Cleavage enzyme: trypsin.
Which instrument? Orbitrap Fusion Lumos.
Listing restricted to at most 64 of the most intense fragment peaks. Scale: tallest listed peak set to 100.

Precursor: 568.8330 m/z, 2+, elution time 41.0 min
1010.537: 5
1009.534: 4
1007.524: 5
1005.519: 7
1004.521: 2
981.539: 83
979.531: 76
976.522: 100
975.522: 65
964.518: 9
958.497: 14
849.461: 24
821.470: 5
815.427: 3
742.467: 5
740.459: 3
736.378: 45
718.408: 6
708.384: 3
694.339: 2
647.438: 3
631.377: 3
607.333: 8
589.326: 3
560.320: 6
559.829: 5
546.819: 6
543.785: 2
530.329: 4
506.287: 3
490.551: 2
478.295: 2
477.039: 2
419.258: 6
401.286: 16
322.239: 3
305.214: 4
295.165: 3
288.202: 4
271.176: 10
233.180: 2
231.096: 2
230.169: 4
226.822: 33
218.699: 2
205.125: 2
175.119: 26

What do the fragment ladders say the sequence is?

For the precursor at m/z 568.8330 in charge state 2+, the neutral mass is 1135.651 Da.

Take water plus a proton (19.018) as the start and read the y series from the C-terminus:
y1 175.119: +156.101 = R
y2 288.202: +113.083 = L/I
y3 401.286: +113.084 = L/I
y4 530.329: +129.043 = E
y5 631.377: +101.048 = T
y6 718.408: +87.031 = S
Last y ion to MH+: 418.25 = N with the terminal +304.21

b-ion series, N-terminus onward, starting at 1.007 (a proton):
b1 419.258: +418.251 = N with the terminal +304.21
b2 506.287: +87.029 = S
b3 607.333: +101.046 = T
b4 736.378: +129.045 = E
b5 849.461: +113.083 = L/I
Beyond the last b ion, up to the whole peptide (MH+, less water): 269.19 = possibly L/I + R (order not shown)

The matched peptide reads [TMTpro]-NSTEIIR and has a calculated mass of 1135.652 Da. The masses do not tell L from I, so that choice is not read from the ladders.

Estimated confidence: 99%
Labelled peaks: 175.119 -> y1, 271.176 -> y2-NH3, 288.202 -> y2, 305.214 -> tag ion, 401.286 -> y3, 419.258 -> b1, 478.295 -> a2, 506.287 -> b2, 530.329 -> y4, 559.829 -> parent-H2O²⁺, 560.320 -> parent-NH3²⁺, 589.326 -> b3-H2O, 607.333 -> b3, 631.377 -> y5, 708.384 -> a4, 718.408 -> y6, 736.378 -> b4, 821.470 -> a5, 849.461 -> b5